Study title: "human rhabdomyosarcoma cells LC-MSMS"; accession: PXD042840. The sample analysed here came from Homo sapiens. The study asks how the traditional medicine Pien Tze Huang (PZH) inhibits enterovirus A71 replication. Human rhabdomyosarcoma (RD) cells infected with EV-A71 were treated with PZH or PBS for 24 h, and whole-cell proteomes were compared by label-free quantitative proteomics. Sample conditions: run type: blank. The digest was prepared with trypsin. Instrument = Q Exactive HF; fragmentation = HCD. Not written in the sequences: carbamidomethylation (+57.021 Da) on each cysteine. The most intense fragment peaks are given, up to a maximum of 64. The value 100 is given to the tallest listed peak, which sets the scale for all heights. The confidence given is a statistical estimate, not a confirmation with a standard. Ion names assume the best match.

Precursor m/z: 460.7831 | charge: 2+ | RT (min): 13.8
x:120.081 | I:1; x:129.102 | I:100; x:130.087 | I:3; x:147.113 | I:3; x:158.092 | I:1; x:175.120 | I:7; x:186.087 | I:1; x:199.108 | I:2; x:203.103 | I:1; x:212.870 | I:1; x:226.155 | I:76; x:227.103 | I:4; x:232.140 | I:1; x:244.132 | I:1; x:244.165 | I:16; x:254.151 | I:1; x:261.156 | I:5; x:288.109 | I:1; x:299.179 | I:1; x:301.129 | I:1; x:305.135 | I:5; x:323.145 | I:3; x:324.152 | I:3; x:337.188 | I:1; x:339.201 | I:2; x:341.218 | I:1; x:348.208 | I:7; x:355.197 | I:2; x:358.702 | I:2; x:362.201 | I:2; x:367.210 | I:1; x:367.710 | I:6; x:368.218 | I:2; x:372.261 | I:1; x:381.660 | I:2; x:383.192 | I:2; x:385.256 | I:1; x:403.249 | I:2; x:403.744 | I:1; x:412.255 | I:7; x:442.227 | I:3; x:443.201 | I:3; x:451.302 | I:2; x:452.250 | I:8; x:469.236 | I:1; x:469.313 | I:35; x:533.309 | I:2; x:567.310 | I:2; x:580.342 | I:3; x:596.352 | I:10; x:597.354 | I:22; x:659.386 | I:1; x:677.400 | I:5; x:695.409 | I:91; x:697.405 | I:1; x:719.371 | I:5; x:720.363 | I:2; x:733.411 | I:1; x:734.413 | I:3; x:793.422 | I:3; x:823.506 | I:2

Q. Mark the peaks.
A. {"129.102": "y1-H2O+", "130.087": "y1-NH3+", "147.113": "y1+", "199.108": "PE-CO internal", "226.155": "b2+", "227.103": "PE internal", "244.165": "y2+", "337.188": "KPE-H2O internal", "339.201": "b6++", "348.208": "y6++", "355.197": "KPE internal", "372.261": "y3+", "403.249": "y7-H2O++", "403.744": "y7-NH3++", "412.255": "y7++", "451.302": "y4-H2O+", "452.250": "b4+", "469.313": "y4+", "580.342": "y5-H2O+", "659.386": "b6-H2O+", "677.400": "b6+", "695.409": "y6+", "823.506": "y7+"}

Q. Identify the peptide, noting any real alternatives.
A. PKPEPKPK
P(correct): 99%